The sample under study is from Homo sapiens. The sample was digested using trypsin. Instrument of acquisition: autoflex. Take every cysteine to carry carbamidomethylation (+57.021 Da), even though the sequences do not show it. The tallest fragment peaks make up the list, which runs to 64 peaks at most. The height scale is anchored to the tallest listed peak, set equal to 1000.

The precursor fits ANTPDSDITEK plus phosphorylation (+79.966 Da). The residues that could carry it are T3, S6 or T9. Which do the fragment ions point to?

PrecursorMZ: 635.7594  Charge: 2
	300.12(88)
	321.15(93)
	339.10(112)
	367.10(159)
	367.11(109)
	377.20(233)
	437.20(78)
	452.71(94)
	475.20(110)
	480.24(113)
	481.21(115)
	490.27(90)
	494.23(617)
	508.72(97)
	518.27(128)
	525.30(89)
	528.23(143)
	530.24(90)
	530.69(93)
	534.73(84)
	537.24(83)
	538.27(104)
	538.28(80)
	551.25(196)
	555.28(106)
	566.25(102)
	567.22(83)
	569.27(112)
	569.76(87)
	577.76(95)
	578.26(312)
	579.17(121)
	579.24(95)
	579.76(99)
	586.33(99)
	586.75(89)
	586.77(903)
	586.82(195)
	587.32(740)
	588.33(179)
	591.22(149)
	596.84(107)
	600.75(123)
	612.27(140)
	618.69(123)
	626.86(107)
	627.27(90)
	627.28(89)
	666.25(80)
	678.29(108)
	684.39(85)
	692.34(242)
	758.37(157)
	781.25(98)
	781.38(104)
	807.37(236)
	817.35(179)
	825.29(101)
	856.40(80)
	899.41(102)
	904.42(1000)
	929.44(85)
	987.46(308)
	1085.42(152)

The modification is placed on T3, which gives ANT(ph)PDSDITEK. The fragment evidence, y6 at 692.34, y7 at 807.37 and y8 at 904.42, agrees with T3 but not with S6. Evidence: y6 at 692.34, y7 at 807.37 and y8 at 904.42. Fits T3. Does not fit T9.

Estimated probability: 0.99
Labelled peaks: 377.20 is y3, 490.27 is y4, 692.34 is y6, 807.37 is y7, 904.42 is y8, 452.71 is y8++, 1085.42 is y9, 367.10 is b3, 579.17 is b5, 781.25 is b7, 987.46 is y9-H3PO4, 494.23 is y9-H3PO4++, 551.25 is y10-H3PO4++, 481.21 is b5-H3PO4, 339.10 is a3, 586.77 is precursor-H3PO4++, 528.23 is internal PDSDI